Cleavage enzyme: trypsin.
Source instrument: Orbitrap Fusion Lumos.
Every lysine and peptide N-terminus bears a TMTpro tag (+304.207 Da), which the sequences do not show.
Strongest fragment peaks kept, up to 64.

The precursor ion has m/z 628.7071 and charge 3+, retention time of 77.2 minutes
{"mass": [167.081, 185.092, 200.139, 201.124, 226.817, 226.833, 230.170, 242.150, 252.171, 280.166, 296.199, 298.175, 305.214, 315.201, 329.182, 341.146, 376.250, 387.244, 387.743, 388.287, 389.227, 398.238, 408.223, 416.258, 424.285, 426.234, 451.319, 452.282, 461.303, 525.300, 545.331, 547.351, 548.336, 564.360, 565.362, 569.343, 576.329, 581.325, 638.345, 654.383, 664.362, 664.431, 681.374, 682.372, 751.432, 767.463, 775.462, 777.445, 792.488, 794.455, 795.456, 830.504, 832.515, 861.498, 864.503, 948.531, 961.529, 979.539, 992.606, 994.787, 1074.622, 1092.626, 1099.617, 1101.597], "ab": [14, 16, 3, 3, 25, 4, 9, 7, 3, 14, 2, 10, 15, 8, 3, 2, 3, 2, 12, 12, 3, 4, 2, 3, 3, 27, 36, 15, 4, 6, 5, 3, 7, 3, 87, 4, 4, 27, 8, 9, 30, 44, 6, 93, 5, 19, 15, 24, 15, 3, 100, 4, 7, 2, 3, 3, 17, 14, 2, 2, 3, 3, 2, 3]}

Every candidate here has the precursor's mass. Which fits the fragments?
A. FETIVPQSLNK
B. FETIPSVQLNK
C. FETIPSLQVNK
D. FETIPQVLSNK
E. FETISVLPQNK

Choice C, FETIPSLQVNK. Matches (b and y ions) = 7 for A, 9 for B, 12 for C, 8 for D and 7 for E.

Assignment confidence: 99%
Fragment annotation:
| m/z | ion |
|---|---|
| 795.46 | b4 |
| 682.37 | b3 |
| 565.36 | y2 |
| 664.43 | y3 |
| 451.32 | y1 |
| 664.36 | b3-H2O |
| 426.23 | int PSLQ |
| 581.33 | b2 |
| 777.45 | b4-H2O |
| 767.46 | a4 |
| 961.53 | b6-H2O |
| 185.09 | int PS |
| 775.46 | y4-NH3 |
| 452.28 | b1 |
| 305.21 | cleaved tag |
| 792.49 | y4 |
| 167.08 | int PS-H2O |
| 280.17 | int IPS-H2O |
| 979.54 | b6 |
| 298.18 | int IPS |
| 654.38 | a3 |
| 242.15 | int LQ |
| 548.34 | y2-NH3 |
| 525.30 | int PSLQV |
| 545.33 | y7(2+) |
| 1092.63 | b7 |
| 1074.62 | b7-H2O |
| 201.12 | int SL |
| 424.29 | a1 |
| 547.35 | y2-H2O |
| 329.18 | int SLQ |
| 992.61 | y6 |